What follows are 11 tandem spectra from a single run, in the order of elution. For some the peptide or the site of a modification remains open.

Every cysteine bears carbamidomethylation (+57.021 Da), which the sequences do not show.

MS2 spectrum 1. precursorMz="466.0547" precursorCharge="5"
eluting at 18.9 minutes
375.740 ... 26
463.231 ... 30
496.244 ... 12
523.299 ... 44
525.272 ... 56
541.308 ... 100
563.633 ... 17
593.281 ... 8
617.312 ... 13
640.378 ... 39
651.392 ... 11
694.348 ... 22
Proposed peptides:
#1 VRLGDVISVHQCPDVKYGKR 0.90
Chemical formula: C101H168N32O29S
Calculated monoisotopic mass: 2325.2376 Da
Peak assignments: 541.308 = b5 | 525.272 = y13³⁺ | 523.299 = y4 | 640.378 = b6 | 463.231 = y11³⁺ | 375.740 = y6²⁺ | 694.348 = y11²⁺ | 617.312 = y10-NH3²⁺ | 651.392 = y5

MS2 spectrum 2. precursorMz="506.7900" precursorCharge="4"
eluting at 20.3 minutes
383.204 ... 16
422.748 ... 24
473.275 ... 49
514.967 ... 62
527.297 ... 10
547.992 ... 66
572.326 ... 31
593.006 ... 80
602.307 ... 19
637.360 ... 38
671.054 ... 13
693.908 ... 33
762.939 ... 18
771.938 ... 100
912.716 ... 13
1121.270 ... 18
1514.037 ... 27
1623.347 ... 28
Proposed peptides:
#1 (pyro)-QTVAVGVIKSVDKKDPTGAK 0.90
Chemical formula: C89H154N24O29
Calculated monoisotopic mass: 2023.1314 Da
Peak assignments: 771.938 = y15²⁺ | 547.992 = y16³⁺ | 514.967 = y15³⁺ | 473.275 = y5 | 637.360 = y12²⁺ | 693.908 = y13²⁺ | 422.748 = y8²⁺ | 762.939 = y15-H2O²⁺

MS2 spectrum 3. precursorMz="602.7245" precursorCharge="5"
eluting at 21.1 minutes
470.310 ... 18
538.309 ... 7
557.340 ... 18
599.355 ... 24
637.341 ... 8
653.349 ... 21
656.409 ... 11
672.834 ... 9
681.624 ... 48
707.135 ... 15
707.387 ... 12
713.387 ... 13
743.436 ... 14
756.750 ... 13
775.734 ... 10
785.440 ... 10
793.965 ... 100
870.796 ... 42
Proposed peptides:
#1 NATLTNEKEVDAHPIRAMKFSVSPVVR 0.45
#2 NATLTNEKEVDAHPLRAMKFSVSPVVR 0.45
Peak assignments, taking the likeliest candidate: 793.965 = y14²⁺ | 870.796 = y23³⁺ | 557.340 = y5 | 470.310 = y4 | 743.436 = y7 | 713.387 = y19³⁺ | 656.409 = y6 | 785.440 = y14-NH3²⁺ | 637.341 = y17³⁺

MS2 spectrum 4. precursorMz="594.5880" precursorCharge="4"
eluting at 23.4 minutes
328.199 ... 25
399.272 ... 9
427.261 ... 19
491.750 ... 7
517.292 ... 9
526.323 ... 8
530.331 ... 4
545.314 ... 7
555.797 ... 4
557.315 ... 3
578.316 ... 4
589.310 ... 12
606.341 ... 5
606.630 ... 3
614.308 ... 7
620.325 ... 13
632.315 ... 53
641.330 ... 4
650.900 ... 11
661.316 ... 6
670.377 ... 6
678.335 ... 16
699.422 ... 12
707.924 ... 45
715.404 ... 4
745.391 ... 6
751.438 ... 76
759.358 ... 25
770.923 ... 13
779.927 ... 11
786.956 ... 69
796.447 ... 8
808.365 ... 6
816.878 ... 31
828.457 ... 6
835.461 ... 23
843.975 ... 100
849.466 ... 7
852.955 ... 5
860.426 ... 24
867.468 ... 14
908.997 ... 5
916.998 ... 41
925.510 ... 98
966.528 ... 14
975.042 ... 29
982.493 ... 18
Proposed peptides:
#1 VLDVVYNASNNELVRTKTLVK 0.90
Chemical formula: C105H179N29O33
Calculated monoisotopic mass: 2374.3220 Da
Protein's organism: Arabidopsis thaliana
Peak assignments: 843.975 = y15²⁺ | 925.510 = y16²⁺ | 751.438 = y13²⁺ | 786.956 = y14²⁺ | 707.924 = y12²⁺ | 916.998 = y16-NH3²⁺ | 975.042 = y17²⁺ | 835.461 = y15-NH3²⁺ | 966.528 = y17-NH3²⁺ | 650.900 = y11²⁺ | 526.323 = b5

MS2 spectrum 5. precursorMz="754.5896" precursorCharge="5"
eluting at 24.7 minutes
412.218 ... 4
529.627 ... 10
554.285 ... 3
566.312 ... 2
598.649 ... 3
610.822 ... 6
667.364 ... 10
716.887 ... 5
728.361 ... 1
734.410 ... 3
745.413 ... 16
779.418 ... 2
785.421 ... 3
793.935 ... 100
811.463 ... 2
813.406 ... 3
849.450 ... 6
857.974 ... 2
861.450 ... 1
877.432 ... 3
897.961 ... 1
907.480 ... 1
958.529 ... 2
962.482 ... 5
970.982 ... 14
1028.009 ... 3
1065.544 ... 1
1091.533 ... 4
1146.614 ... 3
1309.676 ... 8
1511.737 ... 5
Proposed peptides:
#1 NTTIPTKKEQVFSTYSDNQPGVLIQVYEGERAR 0.90
Chemical formula: C165H262N46O55
Calculated monoisotopic mass: 3767.9119 Da
Peak assignments: 793.935 = y14²⁺ | 745.413 = y13²⁺ | 970.982 = b17²⁺ | 667.364 = y11²⁺ | 529.627 = y14³⁺ | 610.822 = y10²⁺ | 849.450 = y15-NH3²⁺ | 962.482 = y25³⁺ | 716.887 = y12²⁺ | 412.218 = b4-H2O | 554.285 = y9²⁺ | 785.421 = y14-NH3²⁺ | 1028.009 = b18²⁺ | 779.418 = b14-H2O²⁺ | 857.974 = y15²⁺ | 728.361 = b19³⁺ | 861.450 = b15-NH3²⁺

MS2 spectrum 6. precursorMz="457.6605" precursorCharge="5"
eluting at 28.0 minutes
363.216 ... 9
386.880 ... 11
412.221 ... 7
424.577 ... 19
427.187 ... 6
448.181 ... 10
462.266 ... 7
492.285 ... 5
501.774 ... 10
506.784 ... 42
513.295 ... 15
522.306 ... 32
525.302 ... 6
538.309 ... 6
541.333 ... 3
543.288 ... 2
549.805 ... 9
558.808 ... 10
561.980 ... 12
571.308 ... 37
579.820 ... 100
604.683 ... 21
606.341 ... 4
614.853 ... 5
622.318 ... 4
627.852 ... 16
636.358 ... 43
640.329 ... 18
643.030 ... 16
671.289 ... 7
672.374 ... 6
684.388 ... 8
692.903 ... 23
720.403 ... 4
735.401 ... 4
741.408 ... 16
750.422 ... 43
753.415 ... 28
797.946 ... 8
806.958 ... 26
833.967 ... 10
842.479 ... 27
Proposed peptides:
#1 FLPDKAIDLIDEAGSRVRLR 0.90
Chemical formula: C101H170N30O30
Calculated monoisotopic mass: 2283.2699 Da
Peak assignments: 579.820 = y10²⁺ | 750.422 = y13²⁺ | 636.358 = y11²⁺ | 571.308 = y10-NH3²⁺ | 522.306 = y9²⁺ | 842.479 = y15²⁺ | 806.958 = y14²⁺ | 692.903 = y12²⁺ | 604.683 = y16³⁺ | 424.577 = y11³⁺ | 640.329 = int PDKAID | 643.030 = y17³⁺ | 627.852 = y11-NH3²⁺ | 741.408 = y13-H2O²⁺ | 513.295 = y9-H2O²⁺ | 561.980 = y15³⁺ | 386.880 = y10³⁺ | 833.967 = y15-NH3²⁺ | 684.388 = y12-NH3²⁺ | 797.946 = y14-H2O²⁺ | 412.221 = int PDKA | 462.266 = y12³⁺ | 525.302 = int PDKAI | 538.309 = y14³⁺ | 672.374 = b6

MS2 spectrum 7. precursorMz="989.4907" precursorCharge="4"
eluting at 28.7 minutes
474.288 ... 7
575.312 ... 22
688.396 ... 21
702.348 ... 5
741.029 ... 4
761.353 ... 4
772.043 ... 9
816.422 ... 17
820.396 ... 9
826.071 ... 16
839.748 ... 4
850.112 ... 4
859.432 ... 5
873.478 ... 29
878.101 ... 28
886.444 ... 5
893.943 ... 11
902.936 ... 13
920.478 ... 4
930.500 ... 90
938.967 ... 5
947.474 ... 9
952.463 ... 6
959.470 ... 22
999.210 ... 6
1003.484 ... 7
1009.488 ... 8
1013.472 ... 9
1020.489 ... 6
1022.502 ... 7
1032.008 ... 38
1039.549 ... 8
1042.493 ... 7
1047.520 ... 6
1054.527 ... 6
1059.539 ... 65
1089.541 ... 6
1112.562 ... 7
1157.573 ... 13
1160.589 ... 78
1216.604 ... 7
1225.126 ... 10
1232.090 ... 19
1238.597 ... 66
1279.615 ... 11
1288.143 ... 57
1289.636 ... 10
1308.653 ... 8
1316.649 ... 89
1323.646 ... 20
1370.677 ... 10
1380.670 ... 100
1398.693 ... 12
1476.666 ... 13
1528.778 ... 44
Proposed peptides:
#1 LDMSEFMERHTVSKLIGSPPGYVGYTEGGQLTEAVR 0.90
Chemical formula: C173H272N46O56S2
Calculated monoisotopic mass: 3953.9292 Da
Peak assignments: 1380.670 = y13 | 930.500 = y9 | 1316.649 = b24²⁺ | 1160.589 = y11 | 1238.597 = b22²⁺ | 1059.539 = y10 | 1288.143 = b23²⁺ | 873.478 = y8 | 878.101 = b24³⁺ | 575.312 = y5 | 959.470 = b16²⁺ | 688.396 = y6 | 1323.646 = y12 | 826.071 = b22³⁺ | 1476.666 = b12 | 902.936 = b15²⁺ | 1279.615 = b23-NH3²⁺ | 893.943 = b15-H2O²⁺ | 947.474 = y18²⁺ | 1022.502 = b18-H2O²⁺ | 938.967 = y18-NH3²⁺

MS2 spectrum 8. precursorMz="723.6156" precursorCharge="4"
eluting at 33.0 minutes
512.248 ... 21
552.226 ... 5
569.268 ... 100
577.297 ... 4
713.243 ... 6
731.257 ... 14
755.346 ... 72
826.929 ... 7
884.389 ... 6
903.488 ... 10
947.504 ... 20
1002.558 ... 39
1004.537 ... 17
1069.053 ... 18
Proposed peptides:
#1 AGIALSDKFVKLVSWYDNEWGYSSR 0.90
Chemical formula: C134H195N33O39
Calculated monoisotopic mass: 2890.4290 Da
Peak assignments: 569.268 = y5 | 755.346 = y6 | 1002.558 = b10 | 512.248 = y4 | 947.504 = b17²⁺ | 1069.053 = b19²⁺ | 1004.537 = b18²⁺ | 903.488 = b9 | 884.389 = y7

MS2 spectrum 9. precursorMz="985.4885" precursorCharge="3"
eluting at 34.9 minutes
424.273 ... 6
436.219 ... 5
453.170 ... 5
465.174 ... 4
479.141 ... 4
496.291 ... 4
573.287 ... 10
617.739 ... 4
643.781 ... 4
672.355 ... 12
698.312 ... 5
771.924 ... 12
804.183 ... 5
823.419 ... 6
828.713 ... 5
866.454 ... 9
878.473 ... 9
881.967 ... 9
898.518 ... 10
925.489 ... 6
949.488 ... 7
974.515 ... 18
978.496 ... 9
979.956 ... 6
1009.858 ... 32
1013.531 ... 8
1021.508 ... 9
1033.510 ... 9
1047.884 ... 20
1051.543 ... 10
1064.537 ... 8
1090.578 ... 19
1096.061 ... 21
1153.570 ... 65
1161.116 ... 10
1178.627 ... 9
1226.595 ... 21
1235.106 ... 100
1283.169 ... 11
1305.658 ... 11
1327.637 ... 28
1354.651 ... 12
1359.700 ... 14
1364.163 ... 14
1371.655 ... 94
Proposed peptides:
#1 LVSWYDNEWGYSSRVVDLIVHMSKA 0.90
Chemical formula: C135H200N34O39S
Calculated monoisotopic mass: 2953.4433 Da
Peak assignments: 1235.106 = y21²⁺ | 1371.655 = y23²⁺ | 1153.570 = y20²⁺ | 1096.061 = y19²⁺ | 1226.595 = y21-NH3²⁺ | 974.515 = y17²⁺ | 672.355 = y6 | 573.287 = y5 | 898.518 = y8 | 1013.531 = y9 | 436.219 = y4

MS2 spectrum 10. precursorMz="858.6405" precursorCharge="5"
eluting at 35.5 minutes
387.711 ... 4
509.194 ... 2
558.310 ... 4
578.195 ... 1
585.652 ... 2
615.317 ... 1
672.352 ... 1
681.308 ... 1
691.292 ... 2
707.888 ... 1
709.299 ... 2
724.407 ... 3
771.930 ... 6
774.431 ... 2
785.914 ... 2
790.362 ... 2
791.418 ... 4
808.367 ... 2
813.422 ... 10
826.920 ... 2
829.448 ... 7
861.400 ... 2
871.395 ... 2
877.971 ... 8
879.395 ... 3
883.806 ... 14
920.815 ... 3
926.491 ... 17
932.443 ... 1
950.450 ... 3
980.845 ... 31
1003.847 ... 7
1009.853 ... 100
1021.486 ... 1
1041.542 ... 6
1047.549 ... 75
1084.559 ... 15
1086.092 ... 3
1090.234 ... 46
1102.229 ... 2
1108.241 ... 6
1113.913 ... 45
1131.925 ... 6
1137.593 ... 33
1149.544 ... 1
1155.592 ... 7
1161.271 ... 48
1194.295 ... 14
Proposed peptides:
#1 YTDESLVAAAQLSYQYISDRFLPDKAIDLIDEAGSRVR 0.90
Chemical formula: C190H298N50O63
Calculated monoisotopic mass: 4288.1652 Da
Protein's organism: Arabidopsis thaliana
Peak assignments: 1009.853 = y26³⁺ | 1047.549 = y27³⁺ | 1161.271 = y31³⁺ | 1090.234 = y28³⁺ | 1113.913 = y29³⁺ | 1137.593 = y30³⁺ | 980.845 = y25³⁺ | 926.491 = y24³⁺ | 1194.295 = y32³⁺ | 883.806 = y23³⁺ | 877.971 = y16²⁺ | 829.448 = y15²⁺ | 771.930 = y14²⁺ | 558.310 = y10²⁺ | 387.711 = y7²⁺ | 724.407 = y19³⁺ | 879.395 = b8 | 1086.092 = y19²⁺ | 950.450 = b9 | 808.367 = b7 | 709.299 = b6 | 691.292 = b6-H2O | 774.431 = y7 | 585.652 = y16³⁺ | 790.362 = b7-H2O | 509.194 = b4 | 861.400 = b8-H2O | 707.888 = y13²⁺ | 1021.486 = b10 | 932.443 = b9-H2O | 1149.544 = b11 | 681.308 = a6

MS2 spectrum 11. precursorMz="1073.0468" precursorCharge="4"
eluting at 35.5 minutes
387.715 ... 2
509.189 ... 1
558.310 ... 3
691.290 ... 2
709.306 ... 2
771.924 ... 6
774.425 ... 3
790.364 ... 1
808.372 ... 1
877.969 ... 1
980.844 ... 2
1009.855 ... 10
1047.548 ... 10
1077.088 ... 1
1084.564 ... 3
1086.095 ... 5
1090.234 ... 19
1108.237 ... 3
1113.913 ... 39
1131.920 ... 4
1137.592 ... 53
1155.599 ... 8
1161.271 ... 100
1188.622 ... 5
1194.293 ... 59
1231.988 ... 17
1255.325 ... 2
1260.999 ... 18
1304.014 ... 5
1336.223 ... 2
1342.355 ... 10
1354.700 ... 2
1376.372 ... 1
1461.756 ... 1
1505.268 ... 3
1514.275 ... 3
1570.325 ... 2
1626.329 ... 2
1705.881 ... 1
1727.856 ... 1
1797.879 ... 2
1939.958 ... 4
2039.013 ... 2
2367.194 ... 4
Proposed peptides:
#1 YTDESLVAAAQLSYQYISDRFLPDKAIDLIDEAGSRVR 0.90
Chemical formula: C190H298N50O63
Calculated monoisotopic mass: 4288.1652 Da
Protein's organism: Arabidopsis thaliana
Peak assignments: 1161.271 = y31³⁺ | 1194.293 = y32³⁺ | 1137.592 = y30³⁺ | 1113.913 = y29³⁺ | 1090.234 = y28³⁺ | 1260.999 = y34³⁺ | 1231.988 = y33³⁺ | 1342.355 = y36³⁺ | 1009.855 = y26³⁺ | 1047.548 = y27³⁺ | 771.924 = y14²⁺ | 1304.014 = y35³⁺ | 1086.095 = y19²⁺ | 1514.275 = y26²⁺ | 558.310 = y10²⁺ | 1505.268 = y26-H2O²⁺ | 774.425 = y7 | 980.844 = y25³⁺ | 709.306 = b6 | 691.290 = b6-H2O | 1626.329 = y28-NH3²⁺ | 387.715 = y7²⁺ | 877.969 = y16²⁺ | 1077.088 = y19-H2O²⁺ | 790.364 = b7-H2O | 1461.756 = y25-H2O²⁺ | 509.189 = b4 | 808.372 = b7 | 1705.881 = y30²⁺

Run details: The biological source of the sample is Arabidopsis thaliana. In vivo substrate trapping of the chloroplast chaperone CLPC1 in Arabidopsis thaliana. Rosette leaf extracts from plants expressing STREPII-tagged CLPC1 wild type or a Walker B trap mutant were affinity purified and analysed by gel-slice LC-MS/MS to find enriched interactors. Recorded for this sample: material: rosette leaf, StrepTactin affinity eluate. Protease for the digest: trypsin. Mass spectrometer: Q Exactive.